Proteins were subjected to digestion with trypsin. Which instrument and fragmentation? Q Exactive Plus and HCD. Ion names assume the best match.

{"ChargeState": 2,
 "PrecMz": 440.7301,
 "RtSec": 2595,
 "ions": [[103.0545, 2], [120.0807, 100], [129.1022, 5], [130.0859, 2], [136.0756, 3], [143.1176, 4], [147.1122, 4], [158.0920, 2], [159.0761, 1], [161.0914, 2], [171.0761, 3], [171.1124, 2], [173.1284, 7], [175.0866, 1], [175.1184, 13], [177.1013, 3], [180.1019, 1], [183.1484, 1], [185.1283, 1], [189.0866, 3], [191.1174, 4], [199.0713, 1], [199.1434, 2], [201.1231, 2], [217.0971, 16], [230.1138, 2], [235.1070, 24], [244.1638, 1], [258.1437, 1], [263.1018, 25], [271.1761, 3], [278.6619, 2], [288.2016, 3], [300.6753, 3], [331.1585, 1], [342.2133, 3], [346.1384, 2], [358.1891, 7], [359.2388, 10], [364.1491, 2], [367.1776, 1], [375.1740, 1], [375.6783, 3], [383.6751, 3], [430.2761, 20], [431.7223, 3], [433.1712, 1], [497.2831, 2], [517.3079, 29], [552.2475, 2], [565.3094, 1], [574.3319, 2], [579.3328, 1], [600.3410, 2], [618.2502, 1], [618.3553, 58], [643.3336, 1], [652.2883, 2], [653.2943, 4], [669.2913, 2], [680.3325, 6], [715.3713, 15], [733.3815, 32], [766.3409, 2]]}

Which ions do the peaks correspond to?
175.1184 y1+ | 288.2016 y2+ | 359.2388 y3+ | 430.2761 y4+ | 517.3079 y5+ | 618.3553 y6+ | 733.3815 y7+ | 263.1018 b2+ | 364.1491 b3+ | 158.0920 y1-NH3+ | 271.1761 y2-NH3+ | 342.2133 y3-NH3+ | 600.3410 y6-H2O+ | 300.6753 y6-H2O++ | 715.3713 y7-H2O+ | 358.1891 y7-H2O++ | 346.1384 b3-H2O+ | 433.1712 b4-H2O+ | 235.1070 a2+ | 431.7223 precursor-H2O++ | 159.0761 internal-SA | 161.0914 internal-TS-CO | 171.0761 internal-TS-H2O | 185.1283 internal-AL | 189.0866 internal-TS | 230.1138 internal-SAA | 331.1585 internal-TSAA | 120.0807 immonium F

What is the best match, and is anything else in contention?
- FDTSAALR: confident, 99%